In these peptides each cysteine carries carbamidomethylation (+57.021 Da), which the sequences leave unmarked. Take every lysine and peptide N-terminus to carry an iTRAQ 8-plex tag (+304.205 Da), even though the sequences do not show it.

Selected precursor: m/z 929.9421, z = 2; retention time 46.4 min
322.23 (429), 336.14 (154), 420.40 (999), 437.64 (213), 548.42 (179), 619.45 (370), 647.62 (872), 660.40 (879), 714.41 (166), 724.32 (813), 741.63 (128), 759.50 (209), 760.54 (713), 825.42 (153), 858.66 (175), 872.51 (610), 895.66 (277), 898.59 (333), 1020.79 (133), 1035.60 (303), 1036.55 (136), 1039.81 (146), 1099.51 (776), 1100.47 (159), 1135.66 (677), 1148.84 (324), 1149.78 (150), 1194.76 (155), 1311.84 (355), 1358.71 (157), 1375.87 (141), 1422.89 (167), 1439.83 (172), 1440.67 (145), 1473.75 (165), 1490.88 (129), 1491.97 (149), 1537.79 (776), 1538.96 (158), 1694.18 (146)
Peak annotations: 322.23 is y2 +M(+15.99)R, 724.32 is y6, 1099.51 is y9 +YPD, 1311.84 is y11 +VI, 1439.83 is y12 +Q, 420.40 is b1 +D, 548.42 is b2 +Q, 647.62 is b3 +V, 760.54 is b4 +I, 1020.79 is b6 +YP, 1135.66 is b7 +D, 1422.89 is b10 +SAE, 1537.79 is b11 +D, 619.45 is a3, 895.66 is a5, 1194.76 is a8 or y10-H2O, 1100.47 is y9 isotope, 1440.67 is y12 isotope, 1538.96 is b11 isotope
Plausible peptides:
1. DQVIYPDSAEDM(+15.99)R (prob. 95%)
Mods: oxidation on M12 | Elemental formula: C71[13C]7H123N20[15N]O29S | Calculated monoisotopic mass: 1857.8721 Da | Error: -1.3 ppm | Matched intensity: 63% | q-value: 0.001 | Protein: ATP-binding cassette sub-family D member 1 (Abcd1, D3ZHR2) | Protein positions: 556-568 | Observed mass: 1857.870 Da | Order not fixed by the main ion series: Y5-P6, S8-E10, M12-R13

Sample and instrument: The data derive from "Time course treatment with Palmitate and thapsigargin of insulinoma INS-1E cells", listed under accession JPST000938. The sample was sourced from Rattus rattus. Recorded for this sample: material: INS-1E insulinoma cells; strain: INS-1E. The protease used was trypsin. MS/MS on LTQ Orbitrap Velos, fragmentation by CID. Fragments were measured at unit resolution, so match them within 0.5 m/z.